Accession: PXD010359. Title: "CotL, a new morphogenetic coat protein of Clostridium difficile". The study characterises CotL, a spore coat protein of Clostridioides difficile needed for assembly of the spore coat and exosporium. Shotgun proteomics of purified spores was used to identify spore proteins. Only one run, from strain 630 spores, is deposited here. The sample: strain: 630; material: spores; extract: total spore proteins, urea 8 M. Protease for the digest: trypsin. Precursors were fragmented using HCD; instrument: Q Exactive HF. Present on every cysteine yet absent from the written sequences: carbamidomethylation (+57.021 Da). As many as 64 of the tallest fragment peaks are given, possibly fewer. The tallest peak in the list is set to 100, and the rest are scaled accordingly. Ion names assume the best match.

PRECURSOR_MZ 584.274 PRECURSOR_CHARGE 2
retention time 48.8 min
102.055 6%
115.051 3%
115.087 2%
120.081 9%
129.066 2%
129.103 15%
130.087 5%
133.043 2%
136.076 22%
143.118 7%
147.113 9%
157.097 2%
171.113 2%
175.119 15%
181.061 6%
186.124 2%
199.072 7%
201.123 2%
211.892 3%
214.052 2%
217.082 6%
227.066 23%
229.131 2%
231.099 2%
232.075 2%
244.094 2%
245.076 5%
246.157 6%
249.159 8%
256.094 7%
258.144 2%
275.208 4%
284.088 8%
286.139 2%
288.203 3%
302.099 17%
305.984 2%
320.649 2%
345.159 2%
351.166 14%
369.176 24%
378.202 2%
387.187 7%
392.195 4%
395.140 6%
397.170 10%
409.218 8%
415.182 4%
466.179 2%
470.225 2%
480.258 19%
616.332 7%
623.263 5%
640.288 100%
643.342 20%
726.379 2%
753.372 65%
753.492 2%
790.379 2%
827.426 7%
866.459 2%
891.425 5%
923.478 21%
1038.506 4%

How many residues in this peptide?
10 residues in total.

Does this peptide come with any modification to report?
Yes. Modification(s): deamidation on N2.

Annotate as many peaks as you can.
175.119 -> y1, 246.157 -> y2, 409.218 -> y3, 480.258 -> y4, 640.288 -> y5, 320.649 -> y5++, 753.372 -> y6, 866.459 -> y7, 923.478 -> y8, 1038.506 -> y9, 245.076 -> b2, 302.099 -> b3, 415.182 -> b4, 229.131 -> y2-NH3, 392.195 -> y3-NH3, 623.263 -> y5-NH3, 227.066 -> b2-H2O, 284.088 -> b3-H2O, 397.170 -> b4-H2O, 102.055 -> a1, 217.082 -> a2, 387.187 -> a4, 143.118 -> internal-GL-CO, 171.113 -> internal-GL, 232.075 -> internal-CA, 286.139 -> internal-N(+0.98)GL, 345.159 -> internal-ICA, 395.140 -> internal-CAY, 466.179 -> internal-CAYA, 133.043 -> imm. C(cam), 136.076 -> imm. Y

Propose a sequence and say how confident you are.
EN(+0.98)GLICAYAR
Conf.: 0.99

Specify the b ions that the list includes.
b2, b3 and b4.

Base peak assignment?
The ion observed at m/z 640.288 is y5. It represents the last 5 residues (CAYAR), charge 1+.

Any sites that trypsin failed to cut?
None.